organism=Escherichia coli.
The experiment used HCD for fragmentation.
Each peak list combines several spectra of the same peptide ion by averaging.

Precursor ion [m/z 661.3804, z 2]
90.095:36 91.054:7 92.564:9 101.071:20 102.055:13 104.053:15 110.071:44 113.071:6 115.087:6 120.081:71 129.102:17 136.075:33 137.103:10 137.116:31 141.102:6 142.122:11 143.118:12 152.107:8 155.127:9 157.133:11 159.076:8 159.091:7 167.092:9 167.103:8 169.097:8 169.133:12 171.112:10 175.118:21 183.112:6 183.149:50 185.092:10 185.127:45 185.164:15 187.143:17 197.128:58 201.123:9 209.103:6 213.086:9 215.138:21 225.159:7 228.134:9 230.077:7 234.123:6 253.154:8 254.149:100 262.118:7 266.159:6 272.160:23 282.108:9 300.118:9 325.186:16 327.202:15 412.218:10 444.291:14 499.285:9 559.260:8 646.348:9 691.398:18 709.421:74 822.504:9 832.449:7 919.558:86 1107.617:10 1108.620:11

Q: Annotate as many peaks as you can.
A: 185.127 [y1 +R(+10.01)], 499.285 [y4 +NSL], 709.421 [y6 +PL], 822.504 [y7 +I], 919.558 [y8 +P], 1107.617 [y10 +GM], 215.138 [b2 +LT], 272.160 [b3 +G], 197.128 [b2-H2O], 254.149 [b3-H2O], 187.143 [a2], 159.076 [int TG], 183.112 [int SL-H2O], 201.123 [int SL], 228.134 [int LN], 325.186 [int PLN], 412.218 [int PLNS], 104.053 [imm(M)], 1108.620 [y10 iso1]

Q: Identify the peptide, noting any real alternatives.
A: LTGMPIPLNSLR(+10.01) [very high]

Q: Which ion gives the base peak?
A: m/z: 254.149 | Ion: b3-H2O | Description: the first 3 residues (LTG), charge 1+ after loss of water